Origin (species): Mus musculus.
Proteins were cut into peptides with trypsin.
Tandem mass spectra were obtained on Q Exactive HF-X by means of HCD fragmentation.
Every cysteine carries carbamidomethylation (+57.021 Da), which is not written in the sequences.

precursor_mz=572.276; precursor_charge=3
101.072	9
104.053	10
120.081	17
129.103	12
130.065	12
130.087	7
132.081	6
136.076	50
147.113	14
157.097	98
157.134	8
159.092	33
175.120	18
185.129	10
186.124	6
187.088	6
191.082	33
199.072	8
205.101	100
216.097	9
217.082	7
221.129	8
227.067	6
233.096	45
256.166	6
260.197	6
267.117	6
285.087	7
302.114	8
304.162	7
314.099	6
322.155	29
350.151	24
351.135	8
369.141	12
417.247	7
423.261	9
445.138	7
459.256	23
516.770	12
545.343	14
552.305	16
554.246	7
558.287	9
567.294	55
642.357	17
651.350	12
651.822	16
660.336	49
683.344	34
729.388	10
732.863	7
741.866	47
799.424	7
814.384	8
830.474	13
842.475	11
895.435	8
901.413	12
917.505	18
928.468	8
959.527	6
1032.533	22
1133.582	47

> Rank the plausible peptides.
- TMYWTDSGLDKIER	0.99

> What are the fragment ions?
Imm-M	104.053
Imm-Y	136.076
Imm-W	159.092
y1	175.120
int TD-H2O	199.072
a2	205.101
int TD	217.082
b2	233.096
y2	304.162
int YW-CO	322.155
int YW	350.151
y3	417.247
y8++	459.256
y9++	516.770
y4	545.343
y10-H2O++	558.287
y10++	567.294
y5-H2O	642.357
y11-NH3++	651.822
y11++	660.336
y12-H2O++	732.863
y12++	741.866
y7	830.474
y8	917.505
y9	1032.533
y10	1133.582
Looks chimeric with: EDSMMEYLK/2 at m/z 573.25, with y1 147.113, y2 260.197, y3 423.261, y4 552.305, y5 683.344, y6 814.384, y7 901.413